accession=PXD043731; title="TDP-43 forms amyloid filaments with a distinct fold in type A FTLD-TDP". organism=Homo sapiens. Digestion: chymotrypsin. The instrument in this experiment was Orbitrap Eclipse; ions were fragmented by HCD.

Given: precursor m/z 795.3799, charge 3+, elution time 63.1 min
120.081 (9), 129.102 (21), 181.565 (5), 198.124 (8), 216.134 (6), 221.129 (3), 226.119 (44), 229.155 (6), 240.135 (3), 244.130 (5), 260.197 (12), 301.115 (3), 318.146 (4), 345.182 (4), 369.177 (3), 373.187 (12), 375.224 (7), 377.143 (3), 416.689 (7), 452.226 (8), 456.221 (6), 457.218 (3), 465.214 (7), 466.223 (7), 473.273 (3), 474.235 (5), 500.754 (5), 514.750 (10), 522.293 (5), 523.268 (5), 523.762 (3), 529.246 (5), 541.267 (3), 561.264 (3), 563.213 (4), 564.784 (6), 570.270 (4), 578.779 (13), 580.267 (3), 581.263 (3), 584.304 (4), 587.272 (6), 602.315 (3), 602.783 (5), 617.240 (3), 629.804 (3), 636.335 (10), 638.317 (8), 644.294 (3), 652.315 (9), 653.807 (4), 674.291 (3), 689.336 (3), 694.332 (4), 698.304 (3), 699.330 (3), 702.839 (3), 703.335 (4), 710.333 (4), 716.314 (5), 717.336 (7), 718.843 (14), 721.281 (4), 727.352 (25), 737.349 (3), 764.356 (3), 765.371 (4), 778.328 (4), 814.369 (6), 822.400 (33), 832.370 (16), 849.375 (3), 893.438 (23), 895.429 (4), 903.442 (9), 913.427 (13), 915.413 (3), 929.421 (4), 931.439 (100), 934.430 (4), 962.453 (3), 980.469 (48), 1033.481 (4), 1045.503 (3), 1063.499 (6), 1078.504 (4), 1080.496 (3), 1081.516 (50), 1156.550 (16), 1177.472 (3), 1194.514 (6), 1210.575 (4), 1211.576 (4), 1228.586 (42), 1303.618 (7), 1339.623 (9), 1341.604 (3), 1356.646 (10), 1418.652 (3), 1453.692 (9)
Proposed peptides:
1. SKEKEDDVPQFTSAGENFDKL	0.99
Elemental formula: C103H158N26O39
Mass error: -0.0 ppm
Taxon: Homo sapiens
Ions assigned:
260.20  y2
375.22  y3
522.29  y4
636.34  y5
822.40  y7
893.44  y8
980.47  y9
1081.52  y10
541.27  y10++
1228.59  y11
1356.65  y12
1453.69  y13
727.35  y13++
216.13  b2
473.27  b4
602.32  b5
717.34  b6
832.37  b7
416.69  b7++
931.44  b8
466.22  b8++
514.75  b9++
1156.55  b10
578.78  b10++
1303.62  b11
652.32  b11++
702.84  b12++
962.45  y9-H2O
1063.50  y10-H2O
1210.58  y11-H2O
1339.62  y12-NH3
718.84  y13-NH3++
198.12  b2-H2O
584.30  b5-H2O
699.33  b6-H2O
913.43  b8-H2O
457.22  b8-H2O++
570.27  b10-NH3++
737.35  b13-H2O++
903.44  a8
226.12  internal PQ
244.13  internal DK
301.12  internal GEN
373.19  internal PQF
377.14  internal NFD
474.24  internal PQFT
561.26  internal PQFTS
120.08  Imm-F
703.34  b12++ 13C
1211.58  y11-H2O 13C